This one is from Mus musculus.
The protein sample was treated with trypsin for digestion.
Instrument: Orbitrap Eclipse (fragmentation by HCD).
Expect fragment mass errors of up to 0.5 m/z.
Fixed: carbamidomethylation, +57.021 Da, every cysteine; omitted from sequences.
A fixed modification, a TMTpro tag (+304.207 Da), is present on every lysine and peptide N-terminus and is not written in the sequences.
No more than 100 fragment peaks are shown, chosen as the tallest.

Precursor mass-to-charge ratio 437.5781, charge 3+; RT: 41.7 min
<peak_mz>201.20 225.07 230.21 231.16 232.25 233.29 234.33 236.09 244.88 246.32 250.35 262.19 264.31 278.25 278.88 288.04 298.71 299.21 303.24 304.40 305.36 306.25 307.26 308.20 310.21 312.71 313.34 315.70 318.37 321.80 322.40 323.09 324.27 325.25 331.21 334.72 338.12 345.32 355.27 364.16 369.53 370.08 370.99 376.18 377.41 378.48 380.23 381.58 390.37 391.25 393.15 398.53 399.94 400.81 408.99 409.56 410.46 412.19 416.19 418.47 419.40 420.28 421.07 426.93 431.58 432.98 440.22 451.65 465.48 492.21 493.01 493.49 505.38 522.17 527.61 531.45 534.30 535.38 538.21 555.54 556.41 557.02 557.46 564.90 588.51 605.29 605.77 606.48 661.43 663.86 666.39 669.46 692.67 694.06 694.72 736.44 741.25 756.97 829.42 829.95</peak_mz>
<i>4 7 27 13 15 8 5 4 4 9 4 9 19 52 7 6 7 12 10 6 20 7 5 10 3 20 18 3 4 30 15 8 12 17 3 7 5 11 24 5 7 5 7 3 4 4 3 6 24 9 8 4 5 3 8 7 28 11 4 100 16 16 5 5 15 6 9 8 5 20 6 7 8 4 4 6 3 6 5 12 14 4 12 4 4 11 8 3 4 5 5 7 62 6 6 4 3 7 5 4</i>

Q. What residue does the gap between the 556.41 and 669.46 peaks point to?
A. Observed 113.05, residue mass 113.08, matched to leucine or isoleucine (L/I).

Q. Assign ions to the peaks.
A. 262.19 is y2, 278.25 is b2(2+), 321.80 is b3(2+), 390.37 is a1, 418.47 is b1, 419.40 is b1+i, 555.54 is b2, 556.41 is y4, 669.46 is y5

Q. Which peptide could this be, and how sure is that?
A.
#1 LHSLFM[Oxidation]SR (90%)

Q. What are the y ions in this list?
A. y2, y4 and y5.

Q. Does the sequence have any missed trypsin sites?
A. There are none.

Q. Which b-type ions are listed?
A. b1, b2 and b3.

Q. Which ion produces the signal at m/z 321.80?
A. Peak m/z 321.80 -> b3(2+): the first 3 residues (LHS), charge 2+.